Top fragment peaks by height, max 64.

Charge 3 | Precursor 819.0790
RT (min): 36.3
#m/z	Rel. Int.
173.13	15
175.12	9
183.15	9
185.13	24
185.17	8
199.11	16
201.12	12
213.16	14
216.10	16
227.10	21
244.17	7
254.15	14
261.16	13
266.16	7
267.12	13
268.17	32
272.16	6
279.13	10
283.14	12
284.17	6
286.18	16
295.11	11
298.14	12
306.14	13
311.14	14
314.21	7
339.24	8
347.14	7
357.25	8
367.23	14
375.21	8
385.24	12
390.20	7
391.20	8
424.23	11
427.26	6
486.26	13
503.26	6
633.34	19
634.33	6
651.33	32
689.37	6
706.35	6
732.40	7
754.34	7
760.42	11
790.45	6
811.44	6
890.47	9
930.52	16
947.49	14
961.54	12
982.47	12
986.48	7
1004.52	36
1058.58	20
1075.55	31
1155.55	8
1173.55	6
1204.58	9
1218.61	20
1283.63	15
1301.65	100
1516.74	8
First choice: IATVLFYMSQPEAGGGTVFTTHK (confidence 0.99)
Mods: none
Mass error: -4.1 ppm
Precursor neutral mass: 2454.215 Da
Residues the ladder does not order: I1-A2, L5-M8, S9-Q10, P11-E12, G16-T17, H22-K23
Explained peaks:
m/z 1301.65: y13
m/z 1004.52: y10
m/z 651.33: y13++
m/z 268.17: b3-H2O
m/z 1075.55: y11
m/z 185.13: b2
m/z 227.10: PE internal
m/z 633.34: y5
m/z 286.18: b3
m/z 216.10: SQ internal
m/z 199.11: PE-CO internal
m/z 1283.63: y13-H2O
m/z 173.13: TV-CO internal
m/z 254.15: ATV-H2O internal
m/z 947.49: y9
m/z 367.23: b4-H2O
m/z 311.14: FY internal
m/z 213.16: VL internal
m/z 261.16: LF internal
m/z 486.26: y4
m/z 267.12: YM-CO internal
m/z 201.12: TV internal
m/z 283.14: FY-CO internal
m/z 298.14: PEA internal
m/z 385.24: b4
m/z 424.23: LFY internal
m/z 295.11: YM internal
m/z 890.47: y8
m/z 185.17: VL-CO internal
m/z 1516.74: y15
m/z 357.25: a4
m/z 266.16: y2-H2O
m/z 314.21: TVL internal
m/z 347.14: MSQ internal
m/z 732.40: y6
m/z 272.16: ATV internal
m/z 706.35: y14-H2O++
m/z 790.45: b7-H2O
m/z 284.17: y2

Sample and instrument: The sample material stems from Trichuris suis. The study characterises N-glycans of the porcine whipworm Trichuris suis and tests their recognition by lectins, C-reactive protein and infected pig sera using a natural glycan microarray. The deposited LC-MS/MS run is a proteomic identification of a selected SDS-PAGE gel band from worm material. The protein sample was treated with trypsin for digestion. Acquisition instrument: Q Exactive.